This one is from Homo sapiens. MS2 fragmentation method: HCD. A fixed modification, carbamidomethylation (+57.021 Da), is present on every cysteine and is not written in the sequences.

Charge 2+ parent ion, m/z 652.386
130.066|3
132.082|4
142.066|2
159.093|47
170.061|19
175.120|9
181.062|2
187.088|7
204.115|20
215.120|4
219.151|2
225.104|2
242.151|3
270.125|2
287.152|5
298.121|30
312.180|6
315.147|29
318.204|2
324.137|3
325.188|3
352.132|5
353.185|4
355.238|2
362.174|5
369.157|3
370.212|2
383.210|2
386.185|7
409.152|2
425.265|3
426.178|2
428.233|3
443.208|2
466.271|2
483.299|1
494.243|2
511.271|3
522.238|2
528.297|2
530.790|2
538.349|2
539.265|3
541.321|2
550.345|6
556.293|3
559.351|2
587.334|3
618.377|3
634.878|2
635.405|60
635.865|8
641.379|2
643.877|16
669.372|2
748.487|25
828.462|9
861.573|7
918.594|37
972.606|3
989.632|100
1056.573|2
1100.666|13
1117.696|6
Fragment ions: 989.632 [y_9+]; 635.405 [y_5+]; 159.093 [immonium W]; 918.594 [y_8+]; 298.121 [b_2-NH3+]; 315.147 [b_2+]; 748.487 [y_6+]; 643.877 [precursor-NH3++]; 1100.666 [y_10-NH3+]; 175.120 [y_1+]; 386.185 [b_3+]; 861.573 [y_7+]; 312.180 [y_2+]; 1117.696 [y_10+]; 287.152 [a_2+]; 618.377 [y_5-NH3+]; 425.265 [y_3+]; 242.151 [int(AGL)]; 539.265 [b_5-NH3+]; 972.606 [y_9-NH3+]; 369.157 [b_3-NH3+]; 556.293 [b_5+]; 669.372 [b_6+]; 559.351 [y_10++]; 370.212 [int(QAGL)]; 538.349 [y_4+]; 443.208 [b_4+]; 528.297 [a_5+]; 426.178 [b_4-NH3+]; 355.238 [int(AGLL)]; 641.379 [a_6+]; 318.204 [y_5++]
Match: WQAGLLPLLHR
Assignment confidence: confident
Mods: none; Elemental formula: C62H98N18O13; Monoisotopic mass: 1302.7561 Da; Cleavages seen: 10 of 10